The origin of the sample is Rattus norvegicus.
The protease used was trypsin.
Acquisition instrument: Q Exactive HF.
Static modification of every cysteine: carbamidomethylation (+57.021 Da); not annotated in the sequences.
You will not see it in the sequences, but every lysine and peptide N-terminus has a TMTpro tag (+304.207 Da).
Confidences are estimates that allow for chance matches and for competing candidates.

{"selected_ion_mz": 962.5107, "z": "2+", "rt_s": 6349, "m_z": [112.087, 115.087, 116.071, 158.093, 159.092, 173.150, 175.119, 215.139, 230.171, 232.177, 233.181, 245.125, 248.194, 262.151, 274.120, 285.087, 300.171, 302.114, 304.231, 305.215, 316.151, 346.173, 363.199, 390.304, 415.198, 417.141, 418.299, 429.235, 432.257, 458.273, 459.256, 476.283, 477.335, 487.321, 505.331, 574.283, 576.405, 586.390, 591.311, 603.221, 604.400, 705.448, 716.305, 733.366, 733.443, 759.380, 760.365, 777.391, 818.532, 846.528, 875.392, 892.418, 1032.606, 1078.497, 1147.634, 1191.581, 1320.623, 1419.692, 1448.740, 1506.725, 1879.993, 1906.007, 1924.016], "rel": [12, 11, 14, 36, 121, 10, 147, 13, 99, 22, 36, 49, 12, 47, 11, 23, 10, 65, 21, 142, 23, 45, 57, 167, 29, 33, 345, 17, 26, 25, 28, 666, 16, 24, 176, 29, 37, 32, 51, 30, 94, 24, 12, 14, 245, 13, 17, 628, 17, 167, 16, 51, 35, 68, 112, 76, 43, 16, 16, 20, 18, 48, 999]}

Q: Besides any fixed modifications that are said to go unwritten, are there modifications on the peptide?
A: No.

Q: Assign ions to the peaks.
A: 175.119: y(1)+ +R, 262.151: y(2)+ +S, 363.199: y(3)+ +T, 476.283: y(4)+ +L, 591.311: y(5)+ +D, 777.391: y(6)+ +W, 892.418: y(7)+ +D, 1078.497: y(8)+ +W, 1191.581: y(9)+ +I, 1320.623: y(10)+ +E, 1419.692: y(11)+ +V, 1506.725: y(12)+ +S, 418.299: b(1)+ +L, 505.331: b(2)+ +S, 604.400: b(3)+ +V, 733.443: b(4)+ +E, 846.528: b(5)+ +I, 1032.606: b(6)+ +W, 1147.634: b(7)+ +D, 1448.740: b(9)+ +WD, 158.093: y(1)-NH3+, 245.125: y(2)-NH3+, 346.173: y(3)-NH3+, 458.273: y(4)-H2O+, 459.256: y(4)-NH3+, 574.283: y(5)-NH3+, 759.380: y(6)-H2O+, 760.365: y(6)-NH3+, 875.392: y(7)-NH3+, 487.321: b(2)-H2O+, 586.390: b(3)-H2O+, 390.304: a(1)+, 477.335: a(2)+, 576.405: a(3)+, 705.448: a(4)+, 818.532: a(5)+, 1924.016: parent+, 215.139: int(LT), 274.120: int(WD-CO), 300.171: int(IW), 302.114: int(WD), 316.151: int(SVE), 415.198: int(IWD), 417.141: int(DWD), 429.235: int(SVEI), 603.221: int(WDWD), 112.087: immonium R-NH3, 159.092: immonium W, 305.215: whole tag

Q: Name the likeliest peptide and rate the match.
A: LSVEIWDWDLTSR - very strong, 99%

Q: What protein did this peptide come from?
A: Protein kinase C beta type (Prkcb, P68403), residues 240 to 252; it is shared, with other genes numbering 1.

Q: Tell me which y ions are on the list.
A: y1, y2, y3, y4, y5, y6, y7, y8, y9, y10, y11 and y12.

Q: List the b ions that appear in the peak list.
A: b1, b2, b3, b4, b5, b6, b7 and b9.